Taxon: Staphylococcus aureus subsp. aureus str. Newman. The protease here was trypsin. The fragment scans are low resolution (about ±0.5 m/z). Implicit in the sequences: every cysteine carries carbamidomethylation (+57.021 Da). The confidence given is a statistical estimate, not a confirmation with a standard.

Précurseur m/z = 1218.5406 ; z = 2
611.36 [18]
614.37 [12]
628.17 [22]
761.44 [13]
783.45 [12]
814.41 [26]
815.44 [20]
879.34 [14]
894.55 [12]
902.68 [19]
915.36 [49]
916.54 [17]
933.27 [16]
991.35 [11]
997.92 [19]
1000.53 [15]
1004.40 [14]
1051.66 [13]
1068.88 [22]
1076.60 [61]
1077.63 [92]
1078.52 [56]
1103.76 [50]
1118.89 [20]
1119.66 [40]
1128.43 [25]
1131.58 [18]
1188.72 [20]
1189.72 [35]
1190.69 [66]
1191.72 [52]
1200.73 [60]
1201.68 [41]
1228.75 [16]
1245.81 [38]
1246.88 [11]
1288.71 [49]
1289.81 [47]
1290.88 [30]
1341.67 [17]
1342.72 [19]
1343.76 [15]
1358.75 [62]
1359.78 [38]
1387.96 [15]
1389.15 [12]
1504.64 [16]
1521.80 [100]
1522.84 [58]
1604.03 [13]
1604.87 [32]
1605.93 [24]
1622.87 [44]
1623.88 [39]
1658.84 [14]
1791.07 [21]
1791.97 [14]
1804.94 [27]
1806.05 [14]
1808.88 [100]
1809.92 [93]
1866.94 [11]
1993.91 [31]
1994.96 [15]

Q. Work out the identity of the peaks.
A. y6+ (814.41); y7+ (915.36); y8+ (1078.52); y14+ (1804.94); y17++ (1051.66); b10+ (1131.58); b12+ (1358.75); b13+ (1521.80); b14+ (1622.87); b15+ (1808.88); b17+ (1993.91); b18++ (1077.63); y5-NH3+ (611.36); b6-H2O+ (614.37); b7-H2O+ (761.44); b12-NH3+ (1341.67); b14-H2O+ (1604.87); y7+ 13C (916.54); b12+ 13C (1359.78); b13+ 13C (1522.84); b14-H2O+ 13C (1605.93); b14+ 13C (1623.88); y14+ 13C (1806.05); b15+ 13C (1809.92); b17+ 13C (1994.96)

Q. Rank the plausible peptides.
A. GYNTPVFSHQNLYTWGQCTY, 99%

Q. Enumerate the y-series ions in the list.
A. y6, y7, y8, y14 and y17.

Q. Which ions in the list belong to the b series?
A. b10, b12, b13, b14, b15, b17 and b18.

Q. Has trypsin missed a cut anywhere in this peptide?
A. There are none.

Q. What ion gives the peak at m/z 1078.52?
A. The m/z 1078.52 peak is y8+, meaning the last 8 residues (YTWGQCTY), charge 1+.